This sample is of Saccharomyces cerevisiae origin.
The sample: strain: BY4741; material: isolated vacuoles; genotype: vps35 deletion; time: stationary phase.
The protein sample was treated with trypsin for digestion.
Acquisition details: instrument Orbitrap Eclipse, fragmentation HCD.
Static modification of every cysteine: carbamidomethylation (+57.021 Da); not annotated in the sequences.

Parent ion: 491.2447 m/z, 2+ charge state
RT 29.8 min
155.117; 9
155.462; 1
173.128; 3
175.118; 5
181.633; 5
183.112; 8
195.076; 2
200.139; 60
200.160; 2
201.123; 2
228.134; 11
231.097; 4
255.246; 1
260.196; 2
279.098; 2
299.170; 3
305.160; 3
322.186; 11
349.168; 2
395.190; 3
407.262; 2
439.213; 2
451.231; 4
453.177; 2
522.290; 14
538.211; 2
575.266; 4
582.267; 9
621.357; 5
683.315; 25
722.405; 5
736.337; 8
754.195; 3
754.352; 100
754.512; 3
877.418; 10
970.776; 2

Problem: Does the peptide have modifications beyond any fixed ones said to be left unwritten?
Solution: The answer is no.

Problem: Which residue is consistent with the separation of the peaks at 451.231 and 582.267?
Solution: Delta = 131.036; match: methionine (M) (residue mass 131.040).

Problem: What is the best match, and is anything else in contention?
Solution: NIATMEFR
Assignment confidence: confident

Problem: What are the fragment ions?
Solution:
- 175.118: y1
- 200.139: a2
- 228.134: b2
- 299.170: b3
- 305.160: y2-NH3
- 322.186: y2
- 451.231: y3
- 582.267: y4
- 683.315: y5
- 736.337: y6-H2O
- 754.352: y6

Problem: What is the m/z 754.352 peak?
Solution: m/z 754.352 is due to y6, that is, the last 6 residues (ATMEFR), charge 1+.

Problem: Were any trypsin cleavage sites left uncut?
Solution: Zero.

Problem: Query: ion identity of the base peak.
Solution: The peak at m/z 754.352 is assigned to y6, which represents the last 6 residues (ATMEFR), charge 1+.

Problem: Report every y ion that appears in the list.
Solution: y1, y2, y3, y4, y5 and y6.